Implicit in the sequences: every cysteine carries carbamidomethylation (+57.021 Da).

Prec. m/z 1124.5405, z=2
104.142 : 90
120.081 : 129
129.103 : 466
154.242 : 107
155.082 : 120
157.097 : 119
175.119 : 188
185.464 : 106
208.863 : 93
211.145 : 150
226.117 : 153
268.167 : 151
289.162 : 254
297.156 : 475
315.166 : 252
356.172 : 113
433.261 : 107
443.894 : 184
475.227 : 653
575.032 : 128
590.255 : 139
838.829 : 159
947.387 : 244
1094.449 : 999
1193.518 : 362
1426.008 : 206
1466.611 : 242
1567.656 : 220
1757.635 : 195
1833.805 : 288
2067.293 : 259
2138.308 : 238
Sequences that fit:
1. GVTGVGPLTSWVFQNDDGENR (almost certain)
Elemental formula: C97H146N28O34; Theoretical neutral mass: 2247.0556 Da; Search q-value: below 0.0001; Source protein: Uncharacterized protein (HMPREF9195_00579, A0AA87NTL1); Residues whose order the peaks leave open: G1-V2, T3-G4, V5-L8, S10-W11, Q14-D16, G18-E19
Peaks accounted for: 120.081: imm F, 129.103: a2, 155.082: internal GP, 157.097: b2, 175.119: y1, 211.145: internal PL, 268.167: internal GPL, 289.162: y2, 297.156: b4-H2O, 315.166: b4, 475.227: y4, 590.255: y5, 947.387: y8, 1094.449: y9, 1193.518: y10, 1466.611: y12, 1567.656: y13

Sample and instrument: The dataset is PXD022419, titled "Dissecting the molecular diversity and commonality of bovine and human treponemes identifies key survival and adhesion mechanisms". Conditions of this sample: material: cell pellet. Protein cleavage by trypsin. Analysis was carried out on Q Exactive.